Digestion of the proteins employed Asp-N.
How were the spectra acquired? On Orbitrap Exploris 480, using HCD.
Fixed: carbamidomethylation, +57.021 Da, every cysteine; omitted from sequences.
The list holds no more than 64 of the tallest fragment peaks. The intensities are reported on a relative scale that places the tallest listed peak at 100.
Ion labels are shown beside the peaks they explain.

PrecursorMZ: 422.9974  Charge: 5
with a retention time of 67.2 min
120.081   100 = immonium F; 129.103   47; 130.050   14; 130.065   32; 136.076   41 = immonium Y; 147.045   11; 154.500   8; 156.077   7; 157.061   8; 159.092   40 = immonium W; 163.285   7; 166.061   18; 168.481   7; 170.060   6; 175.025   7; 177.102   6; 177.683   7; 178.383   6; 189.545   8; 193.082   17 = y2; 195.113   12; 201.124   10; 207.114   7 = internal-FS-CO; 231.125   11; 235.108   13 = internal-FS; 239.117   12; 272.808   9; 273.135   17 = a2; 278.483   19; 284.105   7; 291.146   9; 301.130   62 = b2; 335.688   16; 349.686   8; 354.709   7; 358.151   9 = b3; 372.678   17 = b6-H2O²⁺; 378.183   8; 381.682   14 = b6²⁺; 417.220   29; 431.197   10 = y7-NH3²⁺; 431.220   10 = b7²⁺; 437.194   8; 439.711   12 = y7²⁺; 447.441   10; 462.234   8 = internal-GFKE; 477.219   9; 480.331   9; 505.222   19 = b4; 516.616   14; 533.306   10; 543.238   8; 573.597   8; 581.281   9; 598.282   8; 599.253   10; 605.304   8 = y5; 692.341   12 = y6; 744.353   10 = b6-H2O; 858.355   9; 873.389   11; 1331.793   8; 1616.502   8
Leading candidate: YHGFKEVEENWSKHFSS (prob. 99%)
Modified residues: none; Calculated monoisotopic mass: 2109.9545 Da; Mass error: -1.8 ppm; Explained intensity: 46%; Bond coverage: 9 of 16; Precursor neutral mass: 2109.951 Da; Order not fixed by the main ion series: Y1-H2, K5-E6, E8-N10, K13-F15